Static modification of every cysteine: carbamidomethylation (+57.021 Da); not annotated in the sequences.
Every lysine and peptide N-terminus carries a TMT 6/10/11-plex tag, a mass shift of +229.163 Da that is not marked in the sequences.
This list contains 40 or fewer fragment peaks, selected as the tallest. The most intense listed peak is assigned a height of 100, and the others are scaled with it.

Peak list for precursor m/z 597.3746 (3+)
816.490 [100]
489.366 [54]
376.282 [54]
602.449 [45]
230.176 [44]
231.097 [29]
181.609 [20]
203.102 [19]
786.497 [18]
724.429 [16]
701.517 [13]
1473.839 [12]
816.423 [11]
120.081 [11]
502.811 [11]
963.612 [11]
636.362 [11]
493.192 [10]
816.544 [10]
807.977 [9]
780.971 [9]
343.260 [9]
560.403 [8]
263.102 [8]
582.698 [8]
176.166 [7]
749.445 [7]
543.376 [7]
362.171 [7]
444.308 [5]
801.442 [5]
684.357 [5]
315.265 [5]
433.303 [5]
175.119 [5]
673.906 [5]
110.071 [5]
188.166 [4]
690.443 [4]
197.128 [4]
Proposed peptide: LTVFGTRPEAIK
P(correct): 99%
Modifications: only the fixed ones; Calculated monoisotopic mass: 1789.0867 Da; Matched intensity: 33%; Bonds covered: 8 of 11; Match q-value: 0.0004; Taxon: Escherichia coli; Precursor neutral mass: 1789.102 Da; Termini: one end was not made by the enzyme
Fragment matches: {"120.081": "F immonium", "315.265": "a1", "343.260": "b1", "376.282": "y1", "444.308": "b2", "489.366": "y2", "502.811": "b7 2+", "543.376": "b3", "560.403": "y3", "673.906": "y10 2+", "690.443": "b4", "724.429": "y11 2+", "786.497": "y5"}

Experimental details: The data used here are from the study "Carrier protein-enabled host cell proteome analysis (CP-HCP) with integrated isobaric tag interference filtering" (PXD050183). The sample was taken from Escherichia coli. Conditions of this sample: strain: DH5-alpha; material: cell lysate digest; medium: LB broth. enzyme=trypsin. Acquired on Orbitrap Fusion with HCD.